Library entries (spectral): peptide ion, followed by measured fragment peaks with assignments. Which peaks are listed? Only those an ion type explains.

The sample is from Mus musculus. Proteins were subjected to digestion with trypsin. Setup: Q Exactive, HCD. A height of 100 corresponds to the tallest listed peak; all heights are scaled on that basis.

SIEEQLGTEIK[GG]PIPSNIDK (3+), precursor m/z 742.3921
173.128/100.00% a(2);183.149/9.55% int. PI-CO;201.123/26.54% b(2);211.143/4.34% int. PI;231.098/3.52% int. TE;241.082/7.39% int. EE-H2O;
258.108/3.72% int. EQ;259.092/7.26% int. EE;262.139/5.32% y(2);288.119/3.33% int. GTE;299.135/5.01% int. PSN;330.165/7.67% b(3);
337.178/3.31% y(6)^2;356.229/3.58% int. IK[GG];369.140/13.35% int. EEQ-H2O;387.149/11.85% int. EEQ;401.204/4.33% int. LGTE;412.219/7.54% int. IPSN;
453.280/9.36% int. IK[GG]P;459.207/4.00% b(4);485.270/4.26% int. EIK[GG];489.264/3.32% y(4);527.247/9.08% int. PSNID;563.315/14.09% y(9)^2;
576.297/3.56% y(5);587.265/4.32% b(5);622.356/3.62% int. PIPSNI;655.340/4.23% y(6)-H2O;673.350/93.16% y(6);700.349/6.35% b(6);
786.430/4.94% y(7);819.957/3.99% y(14)^2;883.487/87.11% y(8);969.450/5.37% b(9)-H2O;1013.028/4.90% y(17)^2;1125.626/14.78% y(9);
1238.708/5.24% y(10);1367.745/3.40% y(11);1525.825/8.49% y(13)
Probability correct: 99%

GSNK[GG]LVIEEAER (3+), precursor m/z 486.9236
102.055/28.08% imm(E);145.060/5.58% b(2);158.092/5.52% y(1)-NH3;175.119/53.85% y(1);286.154/8.18% y(2)-H2O;358.173/14.01% y(3)-NH3;
375.199/33.42% y(3);501.240/14.89% b(4);504.241/58.69% y(4);614.326/36.76% b(5);615.268/6.51% y(5)-H2O;633.283/100.00% y(5);
713.393/36.40% b(6);746.368/79.08% y(6);845.429/13.93% y(7)
Probability correct: 99%